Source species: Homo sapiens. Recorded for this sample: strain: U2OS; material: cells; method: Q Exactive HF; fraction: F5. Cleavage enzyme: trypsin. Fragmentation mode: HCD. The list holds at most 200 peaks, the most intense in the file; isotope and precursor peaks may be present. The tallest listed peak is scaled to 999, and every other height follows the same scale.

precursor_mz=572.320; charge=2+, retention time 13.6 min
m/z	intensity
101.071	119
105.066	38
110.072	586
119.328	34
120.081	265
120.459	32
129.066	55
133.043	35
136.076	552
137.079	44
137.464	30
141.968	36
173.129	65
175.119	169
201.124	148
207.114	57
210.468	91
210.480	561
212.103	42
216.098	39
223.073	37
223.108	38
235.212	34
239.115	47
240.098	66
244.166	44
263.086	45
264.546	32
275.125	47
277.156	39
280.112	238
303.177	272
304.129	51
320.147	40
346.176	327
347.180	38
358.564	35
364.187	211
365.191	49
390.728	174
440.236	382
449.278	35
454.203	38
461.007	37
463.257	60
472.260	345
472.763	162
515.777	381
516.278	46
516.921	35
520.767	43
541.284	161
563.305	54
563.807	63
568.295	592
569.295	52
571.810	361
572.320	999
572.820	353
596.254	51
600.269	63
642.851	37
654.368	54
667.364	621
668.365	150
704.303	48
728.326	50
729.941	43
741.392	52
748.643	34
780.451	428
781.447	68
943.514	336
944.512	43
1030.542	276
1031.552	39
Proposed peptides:
1. ISYLVQHQR - 99%
PTMs: none
Share of listed intensity explained: 71%
Bonds covered: 8 of 8
Protein: Zinc finger protein with KRAB and SCAN domains 3 (ZKSCAN3, Q9BRR0)
Protein positions: 520-528
Taxon: Homo sapiens
Precursor neutral mass: 1142.625 Da
Residues the ladder does not order: none
Annotation: 101.071 [imm Q], 110.072 [imm H], 136.076 [imm Y], 137.079 [imm Y+i], 173.129 [a2], 175.119 [y1], 201.124 [b2], 277.156 [int(YL)], 303.177 [y2], 346.176 [b3-18], 347.180 [b3-18+i], 364.187 [b3], 365.191 [int(VQH)], 390.728 [y6^2], 440.236 [y3], 463.257 [int(SYLV)], 472.260 [y7^2], 472.763 [y7^2+i], 515.777 [y8^2], 516.278 [y8^2+i], 563.807 [parent-17^2], 568.295 [y4], 569.295 [y4+i], 572.320 [parent^2], 572.820 [parent^2+i], 667.364 [y5], 668.365 [y5+i], 780.451 [y6], 781.447 [y6+i], 943.514 [y7], 944.512 [y7+i], 1030.542 [y8], 1031.552 [y8+i]